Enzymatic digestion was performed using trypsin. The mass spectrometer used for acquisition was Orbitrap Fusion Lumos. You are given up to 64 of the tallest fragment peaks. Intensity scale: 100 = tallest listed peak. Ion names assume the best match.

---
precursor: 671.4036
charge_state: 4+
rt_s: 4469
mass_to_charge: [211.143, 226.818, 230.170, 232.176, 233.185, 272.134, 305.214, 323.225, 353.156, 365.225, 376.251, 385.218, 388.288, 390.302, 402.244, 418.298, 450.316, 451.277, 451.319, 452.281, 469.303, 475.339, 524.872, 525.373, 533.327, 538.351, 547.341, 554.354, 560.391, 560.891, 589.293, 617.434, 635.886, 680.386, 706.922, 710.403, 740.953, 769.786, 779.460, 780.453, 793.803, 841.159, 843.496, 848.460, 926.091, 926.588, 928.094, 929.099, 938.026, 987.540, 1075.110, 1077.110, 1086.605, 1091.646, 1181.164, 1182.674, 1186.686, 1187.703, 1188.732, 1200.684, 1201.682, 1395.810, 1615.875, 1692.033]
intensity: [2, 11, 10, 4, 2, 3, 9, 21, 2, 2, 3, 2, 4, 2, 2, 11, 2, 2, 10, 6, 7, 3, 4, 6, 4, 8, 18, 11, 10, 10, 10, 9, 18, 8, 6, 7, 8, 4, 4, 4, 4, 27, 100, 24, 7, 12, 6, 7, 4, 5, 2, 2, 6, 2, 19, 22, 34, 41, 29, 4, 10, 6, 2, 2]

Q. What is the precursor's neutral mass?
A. 2681.585 Da = 4 × (m/z − 1.00728).

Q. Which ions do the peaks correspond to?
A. y8 848.460, b6^2+ 635.886, b5^2+ 554.354, whole tag 305.214, b8^2+ 740.953, b3^2+ 469.303, y13-NH3 1395.810, y13^2+ 706.922, y10-NH3 1086.605, y9-NH3 987.540, y18^3+ 769.786, y17^2+ 938.026, y3-NH3 272.134, b1 376.251, y4-NH3 385.218, y4 402.244, b14^2+ 1091.646

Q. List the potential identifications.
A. (tmtpro)-AK(tmtpro)EIGYPLVVRPSYVLGGR, probability 99%

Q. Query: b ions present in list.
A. b1, b3, b5, b6, b8 and b14.